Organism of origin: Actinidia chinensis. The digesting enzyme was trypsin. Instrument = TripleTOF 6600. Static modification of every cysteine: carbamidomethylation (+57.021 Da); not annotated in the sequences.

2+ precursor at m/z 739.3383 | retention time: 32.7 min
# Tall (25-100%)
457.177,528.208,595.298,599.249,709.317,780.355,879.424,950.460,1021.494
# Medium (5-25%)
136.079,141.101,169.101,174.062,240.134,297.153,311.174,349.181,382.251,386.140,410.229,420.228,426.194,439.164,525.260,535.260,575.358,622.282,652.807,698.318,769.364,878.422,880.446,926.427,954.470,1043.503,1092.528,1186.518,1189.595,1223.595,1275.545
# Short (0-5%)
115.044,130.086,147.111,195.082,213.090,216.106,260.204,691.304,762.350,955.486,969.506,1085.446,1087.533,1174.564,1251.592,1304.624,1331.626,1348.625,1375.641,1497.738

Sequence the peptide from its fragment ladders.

Neutral mass 1476.662 Da (precursor m/z 739.3383, 2+).

In the y series, reading runs from the C-terminus and begins at water plus a proton (19.018):
y1 147.111: +128.093 = K
y3 420.228: +273.117 = tentatively C(+57.02) + L/I, or S + W, order unknown
y4 535.260: +115.032 = D
y5 622.282: +87.022 = S
y6 709.317: +87.035 = S
y7 780.355: +71.038 = A
y8 879.424: +99.069 = V
y9 950.460: +71.036 = A
y10 1021.494: +71.034 = A
y11 1092.528: +71.034 = A
y12 1189.595: +97.067 = P
y13 1304.624: +115.029 = D
The gap from the last y ion to the whole peptide (MH+) is 173.05, which corresponds to M with the terminal +42.01

b ladder, read from the N-terminal end, beginning with a proton (1.007):
b(n) 386.140: +385.133 = a stretch of undetermined residues
b(n) 457.177: +71.037 = A
b(n) 528.208: +71.031 = A
b(n) 599.249: +71.041 = A
b(n) 698.318: +99.069 = V
b(n) 769.364: +71.046 = A

So far the sequence reads (+42.01)-MDPAAAVASSD[273.117]K, with masses in place of the unread parts.

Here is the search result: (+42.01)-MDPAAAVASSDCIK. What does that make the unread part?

273.117 Da is C(+57.02)I, whose residues add up to 273.115.
Peptide mass: 1476.659 Da (calculated).

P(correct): 99%
Interpreted peaks: 147.111 is y1 +K, 420.228 is y3 +CI, 535.260 is y4 +D, 622.282 is y5 +S, 709.317 is y6 +S, 780.355 is y7 +A, 879.424 is y8 +V, 950.460 is y9 +A, 1021.494 is y10 +A, 1092.528 is y11 +A, 1189.595 is y12 +P, 595.298 is y12 2+, 1304.624 is y13 +D, 652.807 is y13 2+, 386.140 is b3 +(+42.01)-MDP, 457.177 is b4 +A, 528.208 is b5 +A, 599.249 is b6 +A, 698.318 is b7 +V, 769.364 is b8 +A, 130.086 is y1-NH3, 691.304 is y6-H2O, 762.350 is y7-H2O, 439.164 is b4-H2O, 240.134 is int(PAA)